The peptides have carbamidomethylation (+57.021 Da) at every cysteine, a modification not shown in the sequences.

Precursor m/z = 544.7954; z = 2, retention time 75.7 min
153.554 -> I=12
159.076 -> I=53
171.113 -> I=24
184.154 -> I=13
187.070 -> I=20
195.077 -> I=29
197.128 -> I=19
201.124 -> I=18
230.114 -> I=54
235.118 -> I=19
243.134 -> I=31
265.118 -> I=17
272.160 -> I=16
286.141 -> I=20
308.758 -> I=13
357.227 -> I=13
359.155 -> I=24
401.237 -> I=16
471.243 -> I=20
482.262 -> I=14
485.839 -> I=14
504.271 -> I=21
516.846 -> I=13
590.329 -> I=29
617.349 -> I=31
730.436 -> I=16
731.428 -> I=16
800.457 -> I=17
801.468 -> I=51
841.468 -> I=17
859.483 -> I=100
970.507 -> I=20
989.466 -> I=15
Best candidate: TQEILDLEK [almost certain]
Chemical formula: C47H81N11O18
Error: +0.1 ppm
Intensity explained: 38%
Bond coverage: 4 of 8
Protein match: lipoate--protein ligase (aq_1952, O67765)
Protein positions: 47-55
Protein's organism: Aquifex aeolicus
Interpreted peaks:
y4	504.271
y5 +L	617.349
y6 +I	730.436
y7 +E	859.483
b2 +TQ	230.114
b3 +E	359.155
y7-H2O	841.468
y8-NH3	970.507
internal EILD	471.243

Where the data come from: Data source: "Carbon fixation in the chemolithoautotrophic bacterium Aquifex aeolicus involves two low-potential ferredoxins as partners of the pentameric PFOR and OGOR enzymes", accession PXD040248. Species: Aquifex aeolicus. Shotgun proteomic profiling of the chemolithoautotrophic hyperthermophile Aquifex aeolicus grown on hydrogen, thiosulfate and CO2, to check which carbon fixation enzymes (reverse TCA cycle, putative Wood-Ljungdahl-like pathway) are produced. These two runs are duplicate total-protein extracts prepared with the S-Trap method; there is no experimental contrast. The digesting enzyme was trypsin. Instrument: Q Exactive; fragmentation: HCD.